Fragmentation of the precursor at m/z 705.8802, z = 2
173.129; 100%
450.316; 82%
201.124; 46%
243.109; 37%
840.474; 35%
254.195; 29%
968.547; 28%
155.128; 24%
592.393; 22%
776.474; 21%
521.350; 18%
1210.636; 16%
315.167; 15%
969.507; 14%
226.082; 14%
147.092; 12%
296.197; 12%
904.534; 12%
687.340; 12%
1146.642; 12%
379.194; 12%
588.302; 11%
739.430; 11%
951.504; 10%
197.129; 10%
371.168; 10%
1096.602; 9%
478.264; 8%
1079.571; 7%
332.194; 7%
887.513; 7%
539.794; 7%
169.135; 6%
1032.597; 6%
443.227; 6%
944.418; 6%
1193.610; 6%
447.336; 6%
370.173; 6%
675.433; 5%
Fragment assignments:
m/z 155.13: y1
m/z 169.14: int PV-CO
m/z 173.13: a2
m/z 197.13: int PV
m/z 201.12: b2
m/z 243.11: int NQ
m/z 254.20: y2
m/z 296.20: int PVV
m/z 315.17: b3
m/z 371.17: int NQQ
m/z 443.23: b4
m/z 450.32: y4
m/z 521.35: y5
m/z 539.79: y10-H2O(2+)
m/z 592.39: y6
m/z 675.43: y7-CH4SO
m/z 739.43: y7
m/z 776.47: y8-CH4SO
m/z 840.47: y8
m/z 904.53: y9-CH4SO
m/z 944.42: b9-NH3
m/z 951.50: y9-NH3
m/z 968.55: y9
m/z 1032.60: y10-CH4SO
m/z 1079.57: y10-NH3
m/z 1096.60: y10
m/z 1146.64: y11-CH4SO
m/z 1193.61: y11-NH3
m/z 1210.64: y11
Leading candidate: TVNQQTM[Oxidation]AAPVVK[Label:13C(6)15N(2)]
Posterior probability: 99%
PTMs: oxidation on M7 and a heavy SILAC label on K13 | Molecular formula: C53[13C]6H103N15[15N]2O20S | Calculated monoisotopic mass: 1409.7428 Da | Mass error: +2.2 ppm | Intensity explained: 85% | Taxon: Homo sapiens | Residues the ladder does not order: T1-V2, P10-V11

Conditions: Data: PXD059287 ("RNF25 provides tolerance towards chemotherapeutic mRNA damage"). Biological source: Homo sapiens. Proteolysis was carried out with trypsin. Precursors were fragmented using HCD; instrument: Q Exactive Plus.